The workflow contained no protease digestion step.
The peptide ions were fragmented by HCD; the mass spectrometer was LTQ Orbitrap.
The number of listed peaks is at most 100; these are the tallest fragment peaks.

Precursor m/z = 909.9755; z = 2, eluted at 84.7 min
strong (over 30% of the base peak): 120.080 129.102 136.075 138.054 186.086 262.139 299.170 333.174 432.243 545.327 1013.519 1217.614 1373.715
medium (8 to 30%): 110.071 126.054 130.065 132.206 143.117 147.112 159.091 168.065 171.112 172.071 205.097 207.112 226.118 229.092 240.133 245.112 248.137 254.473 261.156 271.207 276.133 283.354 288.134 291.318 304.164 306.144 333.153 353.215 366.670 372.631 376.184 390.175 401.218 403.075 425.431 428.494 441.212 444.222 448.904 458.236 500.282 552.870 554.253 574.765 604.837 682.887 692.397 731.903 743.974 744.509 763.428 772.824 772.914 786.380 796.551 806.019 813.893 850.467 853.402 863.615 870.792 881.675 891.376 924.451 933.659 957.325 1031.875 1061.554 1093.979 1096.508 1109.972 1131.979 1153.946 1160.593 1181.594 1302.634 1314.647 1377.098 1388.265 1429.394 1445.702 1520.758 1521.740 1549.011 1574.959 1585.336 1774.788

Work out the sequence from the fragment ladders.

Precursor (2+) at m/z 909.9755: neutral mass 1817.936 Da.

y ions in order from the C-terminus, measured from water plus a proton (19.018):
y1 147.112: +128.094 = K
y2 262.139: +115.027 = D
y3 333.174: +71.035 = A
y4 432.243: +99.069 = V
y5 545.327: +113.084 = L/I
y6 692.397: +147.070 = F
y7 763.428: +71.031 = A
y8 850.467: +87.039 = S
y9 1013.519: +163.052 = Y
y10 1160.593: +147.074 = F
y11 1217.614: +57.021 = G
y(n) 1373.715: +156.101 = a mass that would fit R, or G + V
Difference between MH+ and the last y ion: 445.23 = a stretch of undetermined residues

The b-ion series, read from the N-terminus, with a start of 1.007 (one proton):
b2 171.112: +170.105 = a mass that would fit A + V, or G + L/I
b3 299.170: +128.058 = Q

b 299.170 plus y 1373.715 differs from the neutral mass plus two protons by 147.07 = F

Putting the steps together: {170.105}QF{156.101}GFYSAFLVADK. This is not a full sequence. Read L as L or I.

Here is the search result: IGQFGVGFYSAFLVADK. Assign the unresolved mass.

Gap 170.105 -> IG (170.106)
Gap 156.101 -> GV (156.090)
Peptide mass: 1817.935 Da (calculated).

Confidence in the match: confident
Identified fragments: y1 at 147.112; y2 at 262.139; y3 at 333.174; y4 at 432.243; y5 at 545.327; y6 at 692.397; y7 at 763.428; y8 at 850.467; y9 at 1013.519; y10 at 1160.593; y11 at 1217.614; y13 at 1373.715; b2 at 171.112; b3 at 299.170; y1-H2O at 129.102; y2-NH3 at 245.112; a2 at 143.117; int SAF-H2O at 288.134; int FGV at 304.164; int SAF at 306.144; int GQF at 333.153; int GQFG at 390.175; Imm-F at 120.080; Imm-Y at 136.075